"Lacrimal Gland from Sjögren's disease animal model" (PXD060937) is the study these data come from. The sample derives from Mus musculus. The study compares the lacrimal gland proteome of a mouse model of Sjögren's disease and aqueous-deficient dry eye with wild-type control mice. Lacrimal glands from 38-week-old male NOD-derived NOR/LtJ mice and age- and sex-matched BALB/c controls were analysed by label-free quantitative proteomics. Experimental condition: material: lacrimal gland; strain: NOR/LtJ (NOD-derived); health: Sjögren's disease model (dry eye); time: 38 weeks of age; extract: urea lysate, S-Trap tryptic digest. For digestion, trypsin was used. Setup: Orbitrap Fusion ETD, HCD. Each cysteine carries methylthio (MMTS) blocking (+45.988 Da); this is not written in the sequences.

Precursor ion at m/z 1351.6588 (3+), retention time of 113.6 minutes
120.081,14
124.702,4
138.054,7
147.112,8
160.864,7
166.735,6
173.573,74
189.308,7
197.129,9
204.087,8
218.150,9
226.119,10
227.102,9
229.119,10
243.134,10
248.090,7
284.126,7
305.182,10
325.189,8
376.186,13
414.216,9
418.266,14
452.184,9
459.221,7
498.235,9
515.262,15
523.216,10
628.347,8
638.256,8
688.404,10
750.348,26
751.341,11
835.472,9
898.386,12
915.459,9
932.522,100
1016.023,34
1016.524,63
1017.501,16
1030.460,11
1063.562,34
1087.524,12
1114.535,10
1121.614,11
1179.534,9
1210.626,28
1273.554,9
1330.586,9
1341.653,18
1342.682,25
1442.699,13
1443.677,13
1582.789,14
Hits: {"EGPEGANLFIYHLPQEFGDQDILQMFMPFGNVISAK": "90%"}
PTMs: none
Bonds covered: 13 of 35
Source protein: CUGBP Elav-like family member 2 (Celf2, Q9Z0H4)
Organism: Mus musculus
Precursor neutral mass: 4051.955 Da
Peak annotations: 120.081 [imm F], 147.112 [y1+], 218.150 [y2+], 226.119 [PQ internal], 227.102 [PE internal], 229.119 [DI internal], 284.126 [b3+], 305.182 [y3+], 414.216 [IYH internal], 418.266 [y4+], 452.184 [b5-H2O+], 515.262 [PFGNV internal], 523.216 [b6-H2O+], 628.347 [PFGNVI internal], 688.404 [y7+], 750.348 [b8-H2O+], 835.472 [y8+], 898.386 [b9-NH3+], 932.522 [y9+], 1063.562 [y10+], 1179.534 [b21++], 1210.626 [y11+], 1341.653 [y12+], 1582.789 [y14+]